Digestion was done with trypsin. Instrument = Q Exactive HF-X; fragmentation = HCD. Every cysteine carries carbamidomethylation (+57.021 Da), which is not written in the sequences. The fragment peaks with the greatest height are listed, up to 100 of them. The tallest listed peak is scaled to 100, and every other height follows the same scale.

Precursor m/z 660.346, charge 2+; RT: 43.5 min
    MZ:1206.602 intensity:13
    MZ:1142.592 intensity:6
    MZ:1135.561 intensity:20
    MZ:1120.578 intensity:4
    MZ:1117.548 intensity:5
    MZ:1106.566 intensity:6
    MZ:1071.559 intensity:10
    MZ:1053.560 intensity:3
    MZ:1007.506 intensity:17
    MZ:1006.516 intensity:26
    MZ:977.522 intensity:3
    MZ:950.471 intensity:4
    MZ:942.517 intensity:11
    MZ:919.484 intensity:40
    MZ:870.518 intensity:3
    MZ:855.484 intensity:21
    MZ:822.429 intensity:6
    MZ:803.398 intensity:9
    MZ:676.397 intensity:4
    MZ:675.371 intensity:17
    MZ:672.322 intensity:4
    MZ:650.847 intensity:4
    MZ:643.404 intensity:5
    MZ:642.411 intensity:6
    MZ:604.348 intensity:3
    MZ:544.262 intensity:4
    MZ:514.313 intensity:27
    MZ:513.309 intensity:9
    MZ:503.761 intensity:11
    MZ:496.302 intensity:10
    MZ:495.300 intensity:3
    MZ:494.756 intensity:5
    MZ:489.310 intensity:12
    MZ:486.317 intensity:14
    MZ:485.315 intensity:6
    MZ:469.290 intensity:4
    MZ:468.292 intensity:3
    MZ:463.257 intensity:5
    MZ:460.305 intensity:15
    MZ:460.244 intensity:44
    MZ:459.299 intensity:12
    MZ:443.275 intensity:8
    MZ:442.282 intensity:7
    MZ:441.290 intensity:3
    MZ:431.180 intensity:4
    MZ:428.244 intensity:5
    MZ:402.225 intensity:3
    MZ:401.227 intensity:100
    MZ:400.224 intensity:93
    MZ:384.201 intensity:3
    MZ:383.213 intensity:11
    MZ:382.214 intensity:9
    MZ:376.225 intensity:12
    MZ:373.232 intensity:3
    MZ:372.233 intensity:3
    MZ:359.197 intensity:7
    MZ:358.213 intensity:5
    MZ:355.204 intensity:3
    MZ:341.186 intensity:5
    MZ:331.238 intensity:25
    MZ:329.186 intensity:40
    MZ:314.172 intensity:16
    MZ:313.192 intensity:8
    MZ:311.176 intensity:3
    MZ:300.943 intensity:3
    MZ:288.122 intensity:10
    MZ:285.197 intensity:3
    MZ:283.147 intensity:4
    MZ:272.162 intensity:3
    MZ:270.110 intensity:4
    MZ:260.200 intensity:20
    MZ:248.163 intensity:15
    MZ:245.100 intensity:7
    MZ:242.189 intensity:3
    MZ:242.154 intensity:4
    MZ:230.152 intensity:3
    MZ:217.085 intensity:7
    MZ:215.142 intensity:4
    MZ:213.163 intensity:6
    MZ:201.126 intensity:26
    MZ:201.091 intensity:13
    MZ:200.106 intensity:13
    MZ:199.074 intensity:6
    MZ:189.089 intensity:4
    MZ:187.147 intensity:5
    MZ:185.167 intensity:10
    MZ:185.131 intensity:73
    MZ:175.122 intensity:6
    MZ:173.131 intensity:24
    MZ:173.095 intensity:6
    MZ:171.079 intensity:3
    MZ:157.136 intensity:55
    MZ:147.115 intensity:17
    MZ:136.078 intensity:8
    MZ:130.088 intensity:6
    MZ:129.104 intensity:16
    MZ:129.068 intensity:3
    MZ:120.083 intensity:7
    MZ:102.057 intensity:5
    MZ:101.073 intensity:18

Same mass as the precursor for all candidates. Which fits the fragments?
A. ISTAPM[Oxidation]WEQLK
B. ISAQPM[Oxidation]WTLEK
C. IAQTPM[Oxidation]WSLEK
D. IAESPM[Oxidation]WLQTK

D, which is IAESPM[Oxidation]WLQTK. Per candidate, the matched b and y ions number 4 for A, 5 for B, 6 for C and 13 for D.

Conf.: firm
Interpreted peaks: 147.115 is y1 | 248.163 is y2 | 376.225 is y3 | 489.310 is y4 | 822.429 is y6 | 919.484 is y7 | 460.244 is y7++ | 1006.516 is y8 | 503.761 is y8++ | 1135.561 is y9 | 1206.602 is y10 | 185.131 is b2 | 314.172 is b3 | 129.104 is y1-H2O | 130.088 is y1-NH3 | 230.152 is y2-H2O | 358.213 is y3-H2O | 359.197 is y3-NH3 | 855.484 is y7-CH4SO | 428.244 is y7-CH4SO++ | 942.517 is y8-CH4SO | 494.756 is y8-H2O++ | 1071.559 is y9-CH4SO | 1117.548 is y9-H2O | 1142.592 is y10-CH4SO | 157.136 is a2 | 270.110 is int(AES-H2O) | 288.122 is int(AES) | 431.180 is int(PM[Oxidation]W) | 672.322 is int(PM[Oxidation]WLQ) | 101.073 is immonium Q | 102.057 is immonium E